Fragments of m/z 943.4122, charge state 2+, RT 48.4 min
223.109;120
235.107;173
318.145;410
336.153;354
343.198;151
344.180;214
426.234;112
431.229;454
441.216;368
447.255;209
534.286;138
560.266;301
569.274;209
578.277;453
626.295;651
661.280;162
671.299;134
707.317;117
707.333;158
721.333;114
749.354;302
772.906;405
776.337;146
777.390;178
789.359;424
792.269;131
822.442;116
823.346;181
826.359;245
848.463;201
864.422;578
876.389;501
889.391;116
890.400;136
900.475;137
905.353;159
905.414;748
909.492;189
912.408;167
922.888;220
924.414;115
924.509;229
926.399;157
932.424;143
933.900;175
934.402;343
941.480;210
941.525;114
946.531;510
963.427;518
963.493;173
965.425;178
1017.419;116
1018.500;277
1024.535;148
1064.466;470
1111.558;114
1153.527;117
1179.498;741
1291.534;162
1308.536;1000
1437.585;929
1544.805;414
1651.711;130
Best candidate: SFTLEEDTSSYGQYMK
Confidence: 0.99
Elemental formula: C82H120N18O31S
Calculated mass: 1884.8088 Da
Precursor mass error: +0.6 ppm
Share of listed intensity explained: 51%
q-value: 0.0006
Cleavage: one end was not made by the enzyme
Order not fixed by the main ion series: S1-F2, Y14-K16
Annotated peaks: 235.107 (b2), 318.145 (b3-H2O), 336.153 (b3), 344.180 (internal-TLE), 431.229 (b4-H2O), 441.216 (y3), 560.266 (b5-H2O), 569.274 (y4), 578.277 (b5), 626.295 (y5), 707.317 (b6), 789.359 (y6), 826.359 (y14^2), 876.389 (y7), 934.402 (precursor-H2O^2), 963.427 (y8), 1064.466 (y9), 1179.498 (y10), 1308.536 (y11), 1437.585 (y12), 1651.711 (y14)

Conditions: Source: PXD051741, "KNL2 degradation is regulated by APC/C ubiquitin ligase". The sample analysed here came from Arabidopsis thaliana. The enzyme used for digestion was trypsin. Measured on maXis.